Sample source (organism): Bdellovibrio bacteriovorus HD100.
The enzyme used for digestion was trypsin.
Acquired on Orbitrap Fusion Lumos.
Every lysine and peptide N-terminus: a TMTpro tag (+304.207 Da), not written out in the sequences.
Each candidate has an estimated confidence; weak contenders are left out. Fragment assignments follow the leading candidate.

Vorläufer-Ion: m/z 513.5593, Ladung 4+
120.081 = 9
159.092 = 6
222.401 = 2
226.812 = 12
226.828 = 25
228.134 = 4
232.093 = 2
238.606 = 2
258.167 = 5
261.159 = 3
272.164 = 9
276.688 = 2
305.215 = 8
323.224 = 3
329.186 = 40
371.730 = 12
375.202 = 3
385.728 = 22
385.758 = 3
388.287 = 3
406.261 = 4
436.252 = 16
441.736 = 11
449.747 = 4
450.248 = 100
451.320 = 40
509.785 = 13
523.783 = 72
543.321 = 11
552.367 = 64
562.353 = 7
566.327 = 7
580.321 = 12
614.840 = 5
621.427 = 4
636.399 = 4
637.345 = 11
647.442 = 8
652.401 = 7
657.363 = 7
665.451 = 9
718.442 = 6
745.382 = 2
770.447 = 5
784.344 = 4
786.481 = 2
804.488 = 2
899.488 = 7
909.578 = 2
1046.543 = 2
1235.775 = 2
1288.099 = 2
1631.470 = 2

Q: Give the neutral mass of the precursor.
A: 2050.208 Da, where the mass equals 4 times (m/z − 1.00728).

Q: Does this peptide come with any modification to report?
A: No reportable modification.

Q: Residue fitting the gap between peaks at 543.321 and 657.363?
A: A difference of 114.042 is observed; it matches asparagine (N), residue mass 114.043.

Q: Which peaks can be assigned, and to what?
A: b5²⁺ (450.248) | b6²⁺ (523.783) | y2 (552.367) | b3²⁺ (329.186) | y1 (451.320) | b4²⁺ (385.728) | b7²⁺ (580.321) | b2 (543.321) | b5-NH3²⁺ (441.736) | b8²⁺ (637.345) | imm(F) (120.081) | y3 (665.451) | b2²⁺ (272.164) | intact tag (305.215) | y3-H2O (647.442) | b5 (899.488) | b3 (657.363) | b4 (770.447) | NL internal (228.134) | b1 (406.261) | FIN internal (375.202) | FI internal (261.159) | y2²⁺ (276.688)

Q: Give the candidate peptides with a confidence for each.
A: THNLEFINILTK 99%

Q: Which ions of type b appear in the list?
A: b1, b2, b3, b4, b5, b6, b7 and b8.

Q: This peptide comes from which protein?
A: Valine--tRNA ligase (valS, Q6MQK8), residues 291 to 302.

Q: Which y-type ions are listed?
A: y1, y2 and y3.